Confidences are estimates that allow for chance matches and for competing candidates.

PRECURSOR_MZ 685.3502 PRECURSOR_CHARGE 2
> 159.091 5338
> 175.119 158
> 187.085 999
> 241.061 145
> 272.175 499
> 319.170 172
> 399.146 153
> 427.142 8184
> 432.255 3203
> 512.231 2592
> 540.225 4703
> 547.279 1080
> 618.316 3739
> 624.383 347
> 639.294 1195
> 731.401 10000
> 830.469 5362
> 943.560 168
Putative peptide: C(+39.99)PWLVIADLGSR
Chance of being right: 0.75
Alternative assignments: none in contention
Annotation: 175.12 (y1); 319.17 (y3); 432.26 (y4); 547.28 (y5); 618.32 (y6); 731.40 (y7); 830.47 (y8); 943.56 (y9); 241.06 (b2); 427.14 (b3); 540.23 (b4); 639.29 (b5); 399.15 (a3); 512.23 (a4); 159.09 (W immonium)

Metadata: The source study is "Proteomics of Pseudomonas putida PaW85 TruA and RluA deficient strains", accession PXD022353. Organism of origin: Pseudomonas putida KT2440. Recorded for this sample: strain: PaW85 (KT2440 isogenic); material: whole cells; genotype: truA deletion; medium: M9 glucose + casamino acids; time: mid-log phase. enzyme=trypsin. Measured on LTQ Orbitrap XL.